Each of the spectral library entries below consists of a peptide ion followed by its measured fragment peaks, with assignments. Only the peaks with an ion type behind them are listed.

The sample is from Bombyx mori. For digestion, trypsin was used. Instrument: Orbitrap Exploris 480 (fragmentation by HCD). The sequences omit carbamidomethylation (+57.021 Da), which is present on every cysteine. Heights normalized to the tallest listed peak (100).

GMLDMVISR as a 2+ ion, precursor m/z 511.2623
161.075 59 a2
175.119 35 y1
189.070 41 b2
201.124 14 int IS
229.119 9 int LD
245.124 9 y2-NH3
247.076 8 int DM
262.151 12 y2
360.158 8 int MLD
375.236 32 y3
459.232 7 int LDMV
474.305 33 y4
605.346 70 y5
720.372 100 y6
833.457 61 y7
Assignment confidence: 0.99

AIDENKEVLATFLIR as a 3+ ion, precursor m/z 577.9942
157.134 100 a2
175.120 84 y1
185.131 39 b2
401.290 24 y3
548.357 31 y4
649.408 62 y5
720.448 64 y6
800.380 34 b7
833.527 38 y7
899.455 27 b8
932.593 24 y8
1061.636 28 y9
Assignment confidence: 0.99

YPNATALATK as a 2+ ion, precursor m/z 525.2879
129.103 100 y1-H2O
130.087 25 y1-NH3
136.076 93 imm(Y)
147.113 40 y1
157.134 9 int AL-CO
185.129 7 int AL
212.103 20 int PN
233.129 16 a2
248.162 15 y2
261.125 9 b2
283.141 11 int PNA
319.199 13 y3
432.284 8 y4
434.749 7 y9-H2O²⁺
435.245 12 y9-NH3²⁺
443.755 42 y9²⁺
503.323 13 y5
604.371 18 y6
675.407 26 y7
789.450 47 y8
886.503 14 y9
Assignment confidence: 0.99

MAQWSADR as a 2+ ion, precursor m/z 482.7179
101.071 79 imm(Q)
104.053 17 imm(M)
112.087 28 imm(R-NH3)
158.093 35 y1-NH3
159.093 19 imm(W)
175.092 14 a2
175.120 100 y1
448.216 25 y4
634.295 27 y5
833.387 14 y7
Assignment confidence: 0.99